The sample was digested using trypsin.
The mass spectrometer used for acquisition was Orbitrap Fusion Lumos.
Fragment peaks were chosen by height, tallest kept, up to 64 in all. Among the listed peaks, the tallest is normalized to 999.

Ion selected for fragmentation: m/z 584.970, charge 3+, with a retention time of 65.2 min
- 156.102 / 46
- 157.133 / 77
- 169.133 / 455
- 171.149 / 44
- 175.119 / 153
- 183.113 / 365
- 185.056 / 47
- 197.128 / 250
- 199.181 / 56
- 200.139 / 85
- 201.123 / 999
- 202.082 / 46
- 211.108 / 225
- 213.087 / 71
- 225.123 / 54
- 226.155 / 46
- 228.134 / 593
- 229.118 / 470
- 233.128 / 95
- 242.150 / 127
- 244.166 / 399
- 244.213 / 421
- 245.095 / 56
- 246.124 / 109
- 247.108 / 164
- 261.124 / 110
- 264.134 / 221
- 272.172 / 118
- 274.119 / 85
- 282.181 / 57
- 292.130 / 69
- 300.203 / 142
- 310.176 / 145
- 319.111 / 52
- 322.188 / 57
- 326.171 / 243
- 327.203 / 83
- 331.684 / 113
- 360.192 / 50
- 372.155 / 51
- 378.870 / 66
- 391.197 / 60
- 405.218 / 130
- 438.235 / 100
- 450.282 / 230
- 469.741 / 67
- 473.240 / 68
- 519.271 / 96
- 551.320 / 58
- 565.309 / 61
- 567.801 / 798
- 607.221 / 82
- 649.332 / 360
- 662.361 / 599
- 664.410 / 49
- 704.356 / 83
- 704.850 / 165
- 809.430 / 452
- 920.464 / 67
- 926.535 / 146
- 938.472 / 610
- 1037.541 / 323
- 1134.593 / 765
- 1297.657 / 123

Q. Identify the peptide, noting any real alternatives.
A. EVVQYPVEFPDKFR
Estimated confidence: 0.99
Close rivals: nothing close

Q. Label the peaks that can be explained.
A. 175.119 (y1), 322.188 (y2), 450.282 (y3), 565.309 (y4), 662.361 (y5), 331.684 (y5 2+), 809.430 (y6), 405.218 (y6 2+), 938.472 (y7), 469.741 (y7 2+), 1037.541 (y8), 519.271 (y8 2+), 1134.593 (y9), 567.801 (y9 2+), 1297.657 (y10), 649.332 (y10 2+), 229.118 (b2), 920.464 (y7-H2O), 704.356 (y11-H2O 2+), 704.850 (y11-NH3 2+), 211.108 (b2-H2O), 310.176 (b3-H2O), 438.235 (b4-H2O), 201.123 (a2), 169.133 (internal PV-CO), 197.128 (internal PV), 200.139 (internal VQ-CO), 213.087 (internal PD), 228.134 (internal VQ), 233.128 (internal YP-CO), 261.124 (internal YP), 264.134 (internal QY-CO), 292.130 (internal QY), 326.171 (internal PVE), 327.203 (internal VVQ), 360.192 (internal YPV), 391.197 (internal VQY), 473.240 (internal PVEF)

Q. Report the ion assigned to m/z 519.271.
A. m/z 519.271 is assigned as y8 2+, that is, the last 8 residues (VEFPDKFR), charge 2+.